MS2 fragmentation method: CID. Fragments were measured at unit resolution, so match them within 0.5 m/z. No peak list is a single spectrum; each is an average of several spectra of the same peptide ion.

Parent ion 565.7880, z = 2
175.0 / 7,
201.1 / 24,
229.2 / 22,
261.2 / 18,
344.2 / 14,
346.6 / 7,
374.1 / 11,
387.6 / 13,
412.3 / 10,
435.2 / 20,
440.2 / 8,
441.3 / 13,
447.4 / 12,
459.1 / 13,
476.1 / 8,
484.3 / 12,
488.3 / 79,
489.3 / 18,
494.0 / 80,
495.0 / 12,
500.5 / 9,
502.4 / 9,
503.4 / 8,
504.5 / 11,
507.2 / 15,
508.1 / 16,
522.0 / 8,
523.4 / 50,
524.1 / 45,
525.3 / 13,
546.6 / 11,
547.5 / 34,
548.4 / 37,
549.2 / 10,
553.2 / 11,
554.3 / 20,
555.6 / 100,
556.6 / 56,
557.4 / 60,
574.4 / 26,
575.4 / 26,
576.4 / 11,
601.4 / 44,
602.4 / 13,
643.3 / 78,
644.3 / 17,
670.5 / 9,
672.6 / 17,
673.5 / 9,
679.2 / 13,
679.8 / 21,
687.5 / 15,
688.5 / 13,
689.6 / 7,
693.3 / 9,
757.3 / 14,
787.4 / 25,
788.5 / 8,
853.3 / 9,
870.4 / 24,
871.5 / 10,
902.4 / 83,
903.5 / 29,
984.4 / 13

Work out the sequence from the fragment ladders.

A neutral mass of 1129.561 Da follows from the precursor at m/z 565.7880 with charge 2+.

Stepping through the y ions from the C-terminus, beginning from water plus a proton (19.018):
y2 261.2: +242.2 = a gap, perhaps E + L/I, or K/Q + N
y4 488.3: +227.1 = a gap, perhaps A + R, or K/Q + V, or L/I + N
y5 601.4: +113.1 = L/I
y6 672.6: +71.2 = A
y7 787.4: +114.8 = D
y8 902.4: +115.0 = D
MH+ exceeds the last y ion by 228.2, corresponding to a gap, perhaps D + L/I, or E + V, or M + P, or N + N

b series read N-terminus first; origin at a proton (1.007):
b2 229.2: +228.2 = a gap, perhaps D + L/I, or E + V, or M + P, or N + N
b3 344.2: +115.0 = D
b4 459.1: +114.9 = D
b6 643.3: +184.2 = a gap, perhaps A + L/I, or P + S
b7 757.3: +114.0 = N
b8 870.4: +113.1 = L/I
b9 984.4: +114.0 = N
Interval from the last b ion to the full peptide (MH+ less H2O): 128.2 = K/Q

These steps get as far as <gap 228.2>DDALNLN(K/Q), leaving the gaps open. L is written for L/I.

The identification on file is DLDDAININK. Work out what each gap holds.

- DL: calculated 228.111, observed 228.2
Whole peptide: calculated 1129.562 Da, measured 1129.561.

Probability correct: 0.99
Labelled peaks: 261.2 is y2, 488.3 is y4, 601.4 is y5, 672.6 is y6, 787.4 is y7, 902.4 is y8, 229.2 is b2, 344.2 is b3, 459.1 is b4, 643.3 is b6, 757.3 is b7, 870.4 is b8, 984.4 is b9, 853.3 is b8-NH3, 201.1 is a2, 489.3 is y4 M+1, 602.4 is y5 M+1, 644.3 is b6 M+1, 673.5 is y6 M+1, 788.5 is y7 M+1, 871.5 is b8 M+1, 903.5 is y8 M+1